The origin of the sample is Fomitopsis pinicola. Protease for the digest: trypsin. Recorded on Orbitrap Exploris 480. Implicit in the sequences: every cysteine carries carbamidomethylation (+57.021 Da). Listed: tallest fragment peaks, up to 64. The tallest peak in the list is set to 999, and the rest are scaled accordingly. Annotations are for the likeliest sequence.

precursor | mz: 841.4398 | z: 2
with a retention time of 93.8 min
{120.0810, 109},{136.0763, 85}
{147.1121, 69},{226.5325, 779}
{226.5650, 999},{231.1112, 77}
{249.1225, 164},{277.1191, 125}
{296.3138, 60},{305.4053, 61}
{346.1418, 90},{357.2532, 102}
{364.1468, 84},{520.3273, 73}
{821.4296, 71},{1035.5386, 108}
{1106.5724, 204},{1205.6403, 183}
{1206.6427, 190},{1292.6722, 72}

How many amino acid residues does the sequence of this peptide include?
Number of residues: 15.

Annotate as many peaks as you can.
m/z 147.1121: y1
m/z 357.2532: y3
m/z 821.4296: y7
m/z 1035.5386: y9
m/z 1106.5724: y10
m/z 1205.6403: y11
m/z 277.1191: b2
m/z 364.1468: b3
m/z 346.1418: b3-18
m/z 249.1225: a2
m/z 120.0810: Imm-F
m/z 136.0763: Imm-Y
m/z 1206.6427: y11 iso1

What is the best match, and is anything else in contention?
EFSIVADVVSDYPLK, very high, 99%

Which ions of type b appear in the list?
b2 and b3.

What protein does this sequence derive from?
alcohol dehydrogenase (FOMPIDRAFT_1032108, S8FFE8, Fomitopsis schrenkii), residues 18 to 32.